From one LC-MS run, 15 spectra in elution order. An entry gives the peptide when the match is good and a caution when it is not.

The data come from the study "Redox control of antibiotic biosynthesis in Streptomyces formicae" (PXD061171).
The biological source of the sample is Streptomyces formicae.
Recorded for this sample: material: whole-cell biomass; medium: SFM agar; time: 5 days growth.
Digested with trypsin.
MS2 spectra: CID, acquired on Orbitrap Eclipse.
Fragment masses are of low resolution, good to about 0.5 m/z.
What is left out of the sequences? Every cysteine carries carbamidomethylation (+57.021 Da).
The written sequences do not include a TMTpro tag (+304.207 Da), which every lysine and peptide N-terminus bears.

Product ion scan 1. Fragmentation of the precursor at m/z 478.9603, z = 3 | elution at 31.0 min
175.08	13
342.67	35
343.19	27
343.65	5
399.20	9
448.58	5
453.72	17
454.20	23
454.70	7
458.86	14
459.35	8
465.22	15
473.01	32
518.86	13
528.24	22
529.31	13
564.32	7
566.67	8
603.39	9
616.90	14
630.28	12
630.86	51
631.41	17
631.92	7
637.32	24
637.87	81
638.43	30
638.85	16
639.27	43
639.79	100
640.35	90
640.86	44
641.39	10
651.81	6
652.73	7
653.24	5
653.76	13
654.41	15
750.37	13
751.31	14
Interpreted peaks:
  175.08 y1
  399.20 y3
  473.01 precursor-H2O(3+)
  518.86 b4(2+)
  528.24 y4
  630.86 b6(2+)
Interpretation: KAVESHR, fairly high, 90%
Protein match: Peptidase M20 domain-containing protein 2 (KY5_3422c, A0A291Q9G8) | Measured neutral mass: 1433.859 Da

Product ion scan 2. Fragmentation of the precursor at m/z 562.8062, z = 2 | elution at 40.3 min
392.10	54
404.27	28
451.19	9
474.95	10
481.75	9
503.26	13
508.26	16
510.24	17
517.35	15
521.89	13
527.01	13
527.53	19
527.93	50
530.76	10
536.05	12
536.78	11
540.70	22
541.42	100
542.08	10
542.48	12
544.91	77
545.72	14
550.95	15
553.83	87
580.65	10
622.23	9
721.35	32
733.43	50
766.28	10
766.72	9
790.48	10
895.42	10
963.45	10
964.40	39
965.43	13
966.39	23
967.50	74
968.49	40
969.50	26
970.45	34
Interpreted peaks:
  392.10 y3
  404.27 b1
  503.26 b2
  553.83 precursor-H2O(2+)
  622.23 y5
  721.35 y6
  733.43 b4
  790.48 b5
Interpretation: VVTEGCR, fairly high, 90%
Protein match: Sucraseferredoxin family protein (KY5_5964c, A0A291QHA1) | Measured neutral mass: 1123.598 Da

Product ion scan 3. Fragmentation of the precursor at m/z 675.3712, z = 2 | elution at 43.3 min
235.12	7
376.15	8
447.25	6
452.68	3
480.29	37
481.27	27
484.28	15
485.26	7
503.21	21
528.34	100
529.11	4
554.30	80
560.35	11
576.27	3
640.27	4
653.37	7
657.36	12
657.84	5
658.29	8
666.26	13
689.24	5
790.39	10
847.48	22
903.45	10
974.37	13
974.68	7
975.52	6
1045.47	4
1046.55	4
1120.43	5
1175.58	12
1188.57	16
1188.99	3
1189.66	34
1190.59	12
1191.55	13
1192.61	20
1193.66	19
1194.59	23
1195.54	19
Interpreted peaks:
  376.15 b1
  447.25 b2
  503.21 y5
  560.35 b3
  666.26 precursor-H2O(2+)
  689.24 y7
  790.39 y8
  847.48 b6
  903.45 y9
  974.37 y10
  975.52 b8
  1046.55 b9
  1175.58 b10
Interpretation: AALTGEGAAER, high, 99%
Protein match: Threonine dehydratase (KY5_0312, A0A291Q0R5) | Measured neutral mass: 1348.728 Da

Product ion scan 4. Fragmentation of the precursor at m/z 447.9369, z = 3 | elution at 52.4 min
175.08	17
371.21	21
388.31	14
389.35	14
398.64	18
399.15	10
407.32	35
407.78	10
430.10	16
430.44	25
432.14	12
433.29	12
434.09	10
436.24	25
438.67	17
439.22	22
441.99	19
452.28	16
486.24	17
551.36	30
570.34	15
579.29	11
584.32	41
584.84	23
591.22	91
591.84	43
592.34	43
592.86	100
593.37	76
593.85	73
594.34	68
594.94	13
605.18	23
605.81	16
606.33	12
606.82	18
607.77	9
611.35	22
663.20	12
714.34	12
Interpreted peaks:
  175.08 y1
  371.21 y3
  441.99 precursor-H2O(3+)
  452.28 b1
  486.24 b5(2+)
  551.36 b2
  584.32 b7(2+)
  714.34 b3
Interpretation: FVYTRPVR, fairly high, 90%
Protein match: UPF0336 protein KY5_4769 (KY5_4769, A0A291QE55) | Measured neutral mass: 1340.789 Da

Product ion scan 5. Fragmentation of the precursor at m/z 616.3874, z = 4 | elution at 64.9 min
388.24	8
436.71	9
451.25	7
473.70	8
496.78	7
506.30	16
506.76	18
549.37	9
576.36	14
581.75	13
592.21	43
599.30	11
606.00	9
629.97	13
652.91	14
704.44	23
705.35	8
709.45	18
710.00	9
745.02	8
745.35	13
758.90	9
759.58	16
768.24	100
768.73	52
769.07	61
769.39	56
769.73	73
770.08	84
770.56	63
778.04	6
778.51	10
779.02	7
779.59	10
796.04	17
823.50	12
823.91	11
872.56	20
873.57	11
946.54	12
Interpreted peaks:
  388.24 y4(2+)
  473.70 b7(2+) or y7(3+)
  576.36 b3
  629.97 y12(3+)
  704.44 b5 or y3
  709.45 y7(2+)
  758.90 y8(2+)
  796.04 b10(2+)
  823.50 y9(2+)
  872.56 y5
  873.57 y5 M+1
  946.54 b7
Interpretation: AAEAGIEVLKPAKPR, high, 99%
Protein match: Methionyl-tRNA formyltransferase (fmt, A0A291Q3C6) | Measured neutral mass: 2461.520 Da

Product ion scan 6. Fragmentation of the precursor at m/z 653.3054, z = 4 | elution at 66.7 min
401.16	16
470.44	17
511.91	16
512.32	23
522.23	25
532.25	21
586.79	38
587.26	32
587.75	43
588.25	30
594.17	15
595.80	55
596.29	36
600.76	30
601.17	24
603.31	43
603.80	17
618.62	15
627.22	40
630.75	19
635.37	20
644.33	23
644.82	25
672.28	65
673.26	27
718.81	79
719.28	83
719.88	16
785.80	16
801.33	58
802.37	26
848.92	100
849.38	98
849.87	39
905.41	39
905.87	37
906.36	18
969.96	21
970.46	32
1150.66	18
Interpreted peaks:
  401.16 y6(2+)
  512.32 y4
  587.75 y9(2+)
  672.28 y5
  673.26 y5 M+1
  719.28 b10(2+)
  785.80 y12(2+)
  801.33 y6
  802.37 y6 M+1
  848.92 b12(2+)
  905.41 b13(2+)
  970.46 b14(2+)
Interpretation: DTFGSVEHCVPYIECAEHR, fairly high, 90%
Protein match: RfbN protein (KY5_8107c, A0A291QNP5) | Measured neutral mass: 2609.192 Da

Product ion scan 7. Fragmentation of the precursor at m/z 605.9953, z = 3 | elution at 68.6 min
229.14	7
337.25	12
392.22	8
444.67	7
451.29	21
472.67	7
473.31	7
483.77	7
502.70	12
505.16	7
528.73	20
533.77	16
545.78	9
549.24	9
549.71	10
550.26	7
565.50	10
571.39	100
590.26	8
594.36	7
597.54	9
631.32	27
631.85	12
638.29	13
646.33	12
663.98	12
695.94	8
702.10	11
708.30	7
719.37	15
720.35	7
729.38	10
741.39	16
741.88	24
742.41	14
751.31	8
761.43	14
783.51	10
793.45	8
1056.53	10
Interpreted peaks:
  392.22 y7(2+)
  549.71 y11(2+)
  646.33 y6
  719.37 b3
  720.35 b3 M+1
  783.51 y7
Interpretation: WLDAATAHDAVVSR, low, 60% or something else, low, 40%
Measured neutral mass: 1814.964 Da

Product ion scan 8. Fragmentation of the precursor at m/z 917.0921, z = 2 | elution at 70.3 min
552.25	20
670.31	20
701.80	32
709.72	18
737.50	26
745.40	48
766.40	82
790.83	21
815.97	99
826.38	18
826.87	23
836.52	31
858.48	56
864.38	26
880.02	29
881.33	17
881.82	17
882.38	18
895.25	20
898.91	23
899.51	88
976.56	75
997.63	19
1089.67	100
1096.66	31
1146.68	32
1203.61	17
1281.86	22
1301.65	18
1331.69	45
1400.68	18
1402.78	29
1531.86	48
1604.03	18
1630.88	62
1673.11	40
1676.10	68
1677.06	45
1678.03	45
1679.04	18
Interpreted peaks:
  552.25 y2
  709.72 a1
  737.50 b1
  836.52 y5
  997.63 b3
  1096.66 y7
  1281.86 b6
Interpretation: KFINGLTK, fairly high, 90%
Protein match: Membrane protein insertase YidC (KY5_4060c, A0A291QBY2) | Measured neutral mass: 1832.170 Da

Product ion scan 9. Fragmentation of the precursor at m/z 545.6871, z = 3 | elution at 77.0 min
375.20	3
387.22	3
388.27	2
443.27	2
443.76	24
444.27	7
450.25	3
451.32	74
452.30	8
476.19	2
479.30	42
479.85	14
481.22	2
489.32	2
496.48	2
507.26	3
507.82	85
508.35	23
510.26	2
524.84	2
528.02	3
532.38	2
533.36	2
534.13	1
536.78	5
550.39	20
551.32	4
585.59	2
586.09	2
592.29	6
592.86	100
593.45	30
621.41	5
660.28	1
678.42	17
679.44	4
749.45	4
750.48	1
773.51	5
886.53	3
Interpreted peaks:
  375.20 y5(2+)
  387.22 b5(2+)
  443.76 b6(2+)
  451.32 y1
  452.30 y1 M+1
  479.30 b7(2+)
  489.32 b2
  507.82 b8(2+)
  550.39 y2
  551.32 y2 M+1
  592.86 b10(2+)
  621.41 y3
  678.42 y4
  679.44 y4 M+1
  749.45 y5
  750.48 y5 M+1
  773.51 b5
  886.53 b6
Interpretation: IAVANIAGAVK, high, 99%
Protein match: 5-oxoprolinase (KY5_1131c, A0A291Q354) | Measured neutral mass: 1634.039 Da

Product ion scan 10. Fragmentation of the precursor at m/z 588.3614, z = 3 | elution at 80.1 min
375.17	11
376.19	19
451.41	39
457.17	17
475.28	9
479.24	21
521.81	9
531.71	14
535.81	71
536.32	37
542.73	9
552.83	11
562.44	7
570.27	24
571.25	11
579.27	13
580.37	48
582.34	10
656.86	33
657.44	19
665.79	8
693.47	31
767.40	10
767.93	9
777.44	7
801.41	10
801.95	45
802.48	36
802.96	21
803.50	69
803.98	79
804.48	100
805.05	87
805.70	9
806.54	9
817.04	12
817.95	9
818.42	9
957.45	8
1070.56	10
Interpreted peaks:
  451.41 y1
  479.24 b5(2+)
  535.81 b6(2+)
  562.44 y2-H2O
  580.37 y2
  582.34 precursor-H2O(3+)
  656.86 b8(2+)
  693.47 y3
  777.44 b4-NH3
  957.45 b5
  1070.56 b6
Interpretation: RGLYYLLEK, high, 99%
Protein match: Pup--protein ligase (pafA, A0ABY3WNA6) | Measured neutral mass: 1762.062 Da

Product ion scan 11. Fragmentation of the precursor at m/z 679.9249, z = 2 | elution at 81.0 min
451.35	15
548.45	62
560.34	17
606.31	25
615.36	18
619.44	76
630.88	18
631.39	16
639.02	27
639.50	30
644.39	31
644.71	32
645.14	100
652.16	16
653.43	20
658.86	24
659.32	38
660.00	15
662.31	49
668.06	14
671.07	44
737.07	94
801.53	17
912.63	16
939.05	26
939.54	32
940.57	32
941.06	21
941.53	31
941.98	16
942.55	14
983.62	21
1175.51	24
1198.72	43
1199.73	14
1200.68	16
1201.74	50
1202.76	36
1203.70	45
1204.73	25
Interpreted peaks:
  560.34 b3
  615.36 y6
  671.07 precursor-H2O(2+)
  801.53 b6
  912.63 y9
  983.62 y10
Interpretation: AALLAGLAAQR, fairly high, 90%
Protein match: Ribosomal RNA small subunit methyltransferase B (KY5_1251c, A0A291Q3H9) | Measured neutral mass: 1357.835 Da

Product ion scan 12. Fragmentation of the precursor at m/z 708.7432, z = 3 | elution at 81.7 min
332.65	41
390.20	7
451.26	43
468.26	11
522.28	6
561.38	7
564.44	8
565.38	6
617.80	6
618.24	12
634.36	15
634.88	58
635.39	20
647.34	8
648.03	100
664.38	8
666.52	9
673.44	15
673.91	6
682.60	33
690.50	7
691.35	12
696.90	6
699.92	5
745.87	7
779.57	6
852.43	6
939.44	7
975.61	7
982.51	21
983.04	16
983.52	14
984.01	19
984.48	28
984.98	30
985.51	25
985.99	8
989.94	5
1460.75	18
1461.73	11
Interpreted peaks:
  332.65 y3(2+)
  390.20 y4(2+)
  468.26 y6(2+)
  634.36 b3
  647.34 y3-NH3
  664.38 y3
  673.44 b10(2+)
  745.87 y11(2+)
  779.57 y4
  975.61 b13(2+)
  1460.75 b11
  1461.73 b11 M+1
Interpretation: TIDELLAEGVDGKR, fairly high, 90%
Protein match: Phosphoglycerate kinase (pgk, A0A291Q5S5) | Measured neutral mass: 2123.208 Da

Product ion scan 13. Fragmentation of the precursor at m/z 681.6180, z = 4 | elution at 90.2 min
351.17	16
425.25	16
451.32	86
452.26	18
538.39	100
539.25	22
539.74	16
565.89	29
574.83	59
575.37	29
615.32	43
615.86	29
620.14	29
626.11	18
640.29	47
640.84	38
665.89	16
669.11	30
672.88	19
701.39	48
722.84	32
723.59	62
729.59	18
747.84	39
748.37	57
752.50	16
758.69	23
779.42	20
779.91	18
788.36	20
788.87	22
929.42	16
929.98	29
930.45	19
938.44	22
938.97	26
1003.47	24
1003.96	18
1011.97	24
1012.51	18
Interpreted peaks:
  351.17 y3(2+)
  451.32 y1
  452.26 y1 M+1
  538.39 y2
  539.25 y2 M+1
  565.89 y7(2+)
  615.32 y8(2+)
  640.29 b9(2+)
  665.89 y9(2+)
  701.39 y3
  722.84 y10(2+)
  748.37 b11(2+)
  779.42 y11(2+)
  938.97 b15(2+)
  1011.97 b16(2+)
Interpretation: AIEQDFSAINTVNPAFYSK, fairly high, 90%
Protein match: Dipeptide-binding ABC transporter, periplasmic substrate-binding component (KY5_5211, A0A291QEU3) | Measured neutral mass: 2722.443 Da

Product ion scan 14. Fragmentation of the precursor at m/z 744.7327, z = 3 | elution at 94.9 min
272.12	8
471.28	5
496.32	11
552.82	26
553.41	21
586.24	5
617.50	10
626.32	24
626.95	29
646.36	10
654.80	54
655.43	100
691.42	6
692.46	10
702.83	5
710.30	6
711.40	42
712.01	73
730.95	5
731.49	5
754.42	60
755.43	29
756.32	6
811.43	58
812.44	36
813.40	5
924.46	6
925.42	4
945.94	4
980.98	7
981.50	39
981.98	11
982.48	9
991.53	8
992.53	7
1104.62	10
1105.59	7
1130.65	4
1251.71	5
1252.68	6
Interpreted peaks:
  272.12 y2
  471.28 y4
  496.32 b6(2+)
  552.82 b7(2+)
  586.24 y5
  626.32 b8(2+)
  654.80 b9(2+)
  711.40 b10(2+)
  730.95 b11-H2O(2+)
  754.42 y7
  755.43 y7 M+1
  811.43 y8
  812.44 y8 M+1
  924.46 y9
  925.42 y9 M+1
  980.98 b16(2+)
  981.50 y10
  991.53 b6
  992.53 b6 M+1
  1104.62 b7
  1105.59 b7 M+1
  1251.71 b8
Interpretation: SLDEIELFGLGPADQAPR, high, 99%
Protein match: NACHT domain-containing protein (KY5_5714c, A0A291QGJ9) | Measured neutral mass: 2231.176 Da

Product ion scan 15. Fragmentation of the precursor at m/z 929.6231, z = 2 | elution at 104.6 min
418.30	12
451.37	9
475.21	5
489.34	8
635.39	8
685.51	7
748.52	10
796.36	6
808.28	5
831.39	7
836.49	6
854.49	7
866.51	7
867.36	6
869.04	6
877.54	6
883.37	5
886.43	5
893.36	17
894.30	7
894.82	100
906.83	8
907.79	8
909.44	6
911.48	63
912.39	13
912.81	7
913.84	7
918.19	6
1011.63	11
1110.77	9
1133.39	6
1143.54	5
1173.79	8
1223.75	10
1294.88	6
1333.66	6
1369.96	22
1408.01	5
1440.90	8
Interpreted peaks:
  418.30 b1
  451.37 y1
  489.34 b2
  635.39 y3
  748.52 y4
  796.36 b5-NH3
  1011.63 b7
  1110.77 b8
  1173.79 y8
  1223.75 b9
  1294.88 b10
  1369.96 y10
  1408.01 b11
  1440.90 y11
Interpretation: LAPVQVVVLAIK, high, 99%
Protein match: Proline--tRNA ligase (proS, A0A291QGG4) | Measured neutral mass: 1857.232 Da